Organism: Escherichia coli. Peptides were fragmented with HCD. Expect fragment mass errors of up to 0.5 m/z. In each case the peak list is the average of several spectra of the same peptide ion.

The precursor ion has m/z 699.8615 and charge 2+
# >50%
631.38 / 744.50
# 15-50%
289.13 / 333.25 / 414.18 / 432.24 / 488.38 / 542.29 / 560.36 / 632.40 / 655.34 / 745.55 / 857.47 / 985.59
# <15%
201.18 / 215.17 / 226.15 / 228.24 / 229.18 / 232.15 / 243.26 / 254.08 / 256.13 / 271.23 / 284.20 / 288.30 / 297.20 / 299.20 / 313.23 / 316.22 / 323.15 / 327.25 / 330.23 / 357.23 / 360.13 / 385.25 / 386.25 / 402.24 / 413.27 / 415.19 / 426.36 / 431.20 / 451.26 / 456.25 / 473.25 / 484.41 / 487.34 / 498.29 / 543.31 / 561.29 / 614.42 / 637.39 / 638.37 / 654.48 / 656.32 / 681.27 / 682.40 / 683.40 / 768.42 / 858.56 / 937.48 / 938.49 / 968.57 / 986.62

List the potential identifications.
Q(-17.03)AAC(+57.02)QLIAQVTGR
Confidence in the match: secure
Close rivals: none

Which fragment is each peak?
y2-17 (215.17), a3 (226.15), y2 (232.15), b3 (254.08), y3 (333.25), a4 (386.25), b4 (414.18), y4 (432.24), b5 (542.29), y5 (560.36), y5 isotope (561.29), y6-17 (614.42), y6 (631.38), y6 isotope (632.40), b6-18 (637.39), b6 (655.34), b6 isotope (656.32), y7 (744.50), y7 isotope (745.55), b7 (768.42), y8 (857.47), y8 isotope (858.56), y9-17 (968.57), y9 (985.59), y9 isotope (986.62)

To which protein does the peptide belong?
HTH-type transcriptional regulator TreR (treR, P36673), residues 290 to 302.